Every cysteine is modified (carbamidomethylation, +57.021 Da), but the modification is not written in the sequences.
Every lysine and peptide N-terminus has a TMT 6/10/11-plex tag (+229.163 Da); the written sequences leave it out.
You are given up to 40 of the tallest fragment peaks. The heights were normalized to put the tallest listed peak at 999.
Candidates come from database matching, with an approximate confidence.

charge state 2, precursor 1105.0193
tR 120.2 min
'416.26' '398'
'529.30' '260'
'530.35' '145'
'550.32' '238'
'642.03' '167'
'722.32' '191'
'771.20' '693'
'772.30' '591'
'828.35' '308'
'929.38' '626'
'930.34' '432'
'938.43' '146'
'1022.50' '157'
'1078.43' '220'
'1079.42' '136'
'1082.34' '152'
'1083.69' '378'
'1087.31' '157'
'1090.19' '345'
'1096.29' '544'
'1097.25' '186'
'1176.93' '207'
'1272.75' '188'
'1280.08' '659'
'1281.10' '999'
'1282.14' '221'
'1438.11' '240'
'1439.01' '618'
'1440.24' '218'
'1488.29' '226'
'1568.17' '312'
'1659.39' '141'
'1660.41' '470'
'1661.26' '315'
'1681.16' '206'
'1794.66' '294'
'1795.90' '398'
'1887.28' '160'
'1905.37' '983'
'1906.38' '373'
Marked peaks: y4 (550.32) | y6 +GD (722.32) | y8 +SE (938.43) | y10 +SA (1096.29) | y12 +PS (1280.08) | b1 +W (416.26) | b2 +L (529.30) | b3 +L (642.03) | b4 +E (771.20) | b5 +G (828.35) | b6 +T (929.38) | b14 (1659.39) | y10-H2O (1078.43) | b6 iso1 (930.34) | y10-H2O iso1 (1079.42) | y10 iso1 (1097.25)
Candidate: WLLEGTPSSASEGDEDMR, near certain
Mods: only the fixed ones | Elemental formula: C90[13C]4H146N23[15N]O35S | Calculated monoisotopic mass: 2208.0208 Da | Mass error: +1.5 ppm | Bonds covered: 10 of 17 | Taxon: Mus musculus | Measured neutral mass: 2208.024 Da

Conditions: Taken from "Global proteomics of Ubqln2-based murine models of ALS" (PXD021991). Species in the dataset: Homo sapiens and Mus musculus. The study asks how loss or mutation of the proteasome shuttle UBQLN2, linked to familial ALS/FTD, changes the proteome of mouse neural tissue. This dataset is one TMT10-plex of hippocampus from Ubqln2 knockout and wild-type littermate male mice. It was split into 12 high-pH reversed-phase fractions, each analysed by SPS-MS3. Experimental condition: material: hippocampus; tmt channels: Ubqln2 knockout and wild type littermates mixed; method: TMT10-plex SPS-MS3, Orbitrap Fusion; fraction: 6. Enzymatic digestion was performed using trypsin. Acquired with CID fragmentation. Fragment tolerance: 0.5 m/z.